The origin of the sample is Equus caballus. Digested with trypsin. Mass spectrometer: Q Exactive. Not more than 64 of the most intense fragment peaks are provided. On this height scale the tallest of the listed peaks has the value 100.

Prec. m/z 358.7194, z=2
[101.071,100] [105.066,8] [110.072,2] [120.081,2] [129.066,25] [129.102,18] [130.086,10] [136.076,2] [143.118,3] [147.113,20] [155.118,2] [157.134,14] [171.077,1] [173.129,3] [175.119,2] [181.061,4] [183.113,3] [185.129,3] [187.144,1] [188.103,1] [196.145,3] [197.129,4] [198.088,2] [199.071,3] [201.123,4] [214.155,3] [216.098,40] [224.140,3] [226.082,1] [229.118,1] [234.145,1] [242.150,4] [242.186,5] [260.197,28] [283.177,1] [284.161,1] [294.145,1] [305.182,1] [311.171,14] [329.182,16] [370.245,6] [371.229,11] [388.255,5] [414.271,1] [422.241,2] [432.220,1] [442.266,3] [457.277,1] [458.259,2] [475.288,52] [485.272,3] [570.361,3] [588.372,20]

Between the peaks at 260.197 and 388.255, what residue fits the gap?
The gap equals 128.058 and corresponds to glutamine (Q), which has a residue mass of 128.059.

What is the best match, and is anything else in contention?
1. GALSQLK | strong

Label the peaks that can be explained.
147.113 y1 | 260.197 y2 | 388.255 y3 | 475.288 y4 | 588.372 y5 | 129.066 b2 | 242.150 b3 | 329.182 b4 | 129.102 y1-H2O | 130.086 y1-NH3 | 242.186 y2-H2O | 370.245 y3-H2O | 371.229 y3-NH3 | 457.277 y4-H2O | 458.259 y4-NH3 | 570.361 y5-H2O | 224.140 b3-H2O | 311.171 b4-H2O | 101.071 a2 | 214.155 a3 | 157.134 int(AL-CO) | 173.129 int(LS-CO) | 183.113 int(LS-H2O) | 185.129 int(AL) | 188.103 int(SQ-CO) | 198.088 int(SQ-H2O) | 201.123 int(LS) | 216.098 int(SQ) | 442.266 int(LSQL)

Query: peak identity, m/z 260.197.
Peak m/z 260.197 -> y2: the last 2 residues (LK), charge 1+.

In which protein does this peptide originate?
Keratocan (KERA, A0A9L0T7N8), residues 152 to 158.